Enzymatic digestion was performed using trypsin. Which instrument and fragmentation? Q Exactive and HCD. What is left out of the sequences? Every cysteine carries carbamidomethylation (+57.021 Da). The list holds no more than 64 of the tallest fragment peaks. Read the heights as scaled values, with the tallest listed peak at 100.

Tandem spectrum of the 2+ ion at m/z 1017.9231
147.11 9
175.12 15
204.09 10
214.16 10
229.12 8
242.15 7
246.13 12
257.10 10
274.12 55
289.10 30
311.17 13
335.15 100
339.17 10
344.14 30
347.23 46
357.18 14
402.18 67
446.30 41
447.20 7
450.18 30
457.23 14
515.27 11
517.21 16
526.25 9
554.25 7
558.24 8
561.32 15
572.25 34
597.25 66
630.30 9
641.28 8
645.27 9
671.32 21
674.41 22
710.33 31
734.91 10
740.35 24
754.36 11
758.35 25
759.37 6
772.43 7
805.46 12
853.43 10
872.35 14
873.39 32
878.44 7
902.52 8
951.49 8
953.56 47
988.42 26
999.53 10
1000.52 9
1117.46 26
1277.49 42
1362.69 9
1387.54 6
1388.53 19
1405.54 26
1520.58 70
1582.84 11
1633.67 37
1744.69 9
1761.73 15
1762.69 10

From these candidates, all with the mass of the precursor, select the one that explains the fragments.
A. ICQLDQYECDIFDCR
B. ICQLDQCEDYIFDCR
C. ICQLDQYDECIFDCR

B
The counts of b and y ions that match are 15 for A, 18 for B and 15 for C.

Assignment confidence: 99%
Fragment assignments: y1 (175.12); y2 (335.15); y3 (450.18); y4 (597.25); y5 (710.33); y6 (873.39); y7 (988.42); y8 (1117.46); y9 (1277.49); y10 (1405.54); y11 (1520.58); y12 (1633.67); y13 (1761.73); b2 (274.12); b3 (402.18); b4 (515.27); b5 (630.30); b6 (758.35); y10-18 (1387.54); y10-17 (1388.53); y13-17 (1744.69); y13-18^2 (872.35); b6-18 (740.35); a2 (246.13); internal QL-28 (214.16); internal LD (229.12); internal QL (242.15); internal CQ (289.10); internal QLD (357.18); internal CQLD (517.21)